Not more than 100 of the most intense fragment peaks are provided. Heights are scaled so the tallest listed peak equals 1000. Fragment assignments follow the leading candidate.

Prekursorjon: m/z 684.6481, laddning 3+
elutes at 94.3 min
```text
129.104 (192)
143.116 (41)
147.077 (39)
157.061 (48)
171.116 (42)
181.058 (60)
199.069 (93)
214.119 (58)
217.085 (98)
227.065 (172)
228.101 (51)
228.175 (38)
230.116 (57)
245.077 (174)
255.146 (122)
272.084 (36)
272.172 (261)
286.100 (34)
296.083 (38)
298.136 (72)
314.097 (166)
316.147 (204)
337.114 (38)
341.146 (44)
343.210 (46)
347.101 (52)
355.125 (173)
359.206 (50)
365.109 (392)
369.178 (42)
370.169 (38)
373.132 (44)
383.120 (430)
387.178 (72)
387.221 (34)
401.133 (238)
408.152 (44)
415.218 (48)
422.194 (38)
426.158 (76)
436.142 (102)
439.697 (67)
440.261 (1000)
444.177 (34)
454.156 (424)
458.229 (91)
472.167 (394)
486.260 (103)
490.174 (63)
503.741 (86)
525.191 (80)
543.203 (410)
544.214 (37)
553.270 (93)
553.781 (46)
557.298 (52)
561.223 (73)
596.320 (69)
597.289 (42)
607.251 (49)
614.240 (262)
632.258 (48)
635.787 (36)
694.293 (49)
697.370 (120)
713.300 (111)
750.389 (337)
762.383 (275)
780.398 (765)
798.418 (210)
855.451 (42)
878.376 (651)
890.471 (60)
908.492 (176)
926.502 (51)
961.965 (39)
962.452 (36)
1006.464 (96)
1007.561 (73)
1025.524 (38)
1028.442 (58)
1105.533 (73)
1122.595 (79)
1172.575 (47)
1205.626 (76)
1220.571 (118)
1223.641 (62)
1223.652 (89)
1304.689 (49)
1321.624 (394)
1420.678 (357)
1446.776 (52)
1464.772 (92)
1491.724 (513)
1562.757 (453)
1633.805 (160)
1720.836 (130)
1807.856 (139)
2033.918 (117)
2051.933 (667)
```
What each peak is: int AAA = 214.119 | a2 = 217.085 | b2-H2O = 227.065 | int SAA = 230.116 | b2 = 245.077 | y2-NH3 = 255.146 | y2 = 272.172 | b3-H2O = 314.097 | y3 = 343.210 | b4-H2O = 401.133 | int VTDV = 415.218 | y8(2+) = 439.697 | y4 = 440.261 | b5-H2O = 472.167 | b5 = 490.174 | y9(2+) = 503.741 | b6-H2O = 543.203 | y10(2+) = 553.270 | b6 = 561.223 | y6-H3PO4 = 596.320 | y5 = 607.251 | b7-H2O = 614.240 | b7 = 632.258 | y6 = 694.293 | y14-H3PO4(2+) = 697.370 | b8-H2O = 713.300 | y8-H3PO4 = 780.398 | y18-H3PO4(2+) = 855.451 | y8 = 878.376 | y9-H3PO4 = 908.492 | y19(2+) = 961.965 | y9 = 1006.464 | y10-H3PO4 = 1007.561 | b11-H2O = 1028.442 | y10 = 1105.533 | y11-H3PO4 = 1122.595 | y11 = 1220.571 | y12-H3PO4 = 1223.641 | y12 = 1321.624 | y13 = 1420.678 | y15-H3PO4 = 1464.772 | y14 = 1491.724 | y15 = 1562.757 | y16 = 1633.805 | y17 = 1720.836 | y18 = 1807.856 | parent = 2051.933
Best candidate: EDSSAAAVTDVKPSSS(ph)PAPR
Confidence in the match: 75%
Close rivals: EDSSAAAVTDVKPSS(ph)SPAPR 25%
Observed mass: 2050.922 Da

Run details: The proteins had been digested by trypsin. The spectra were recorded on TripleTOF 5600.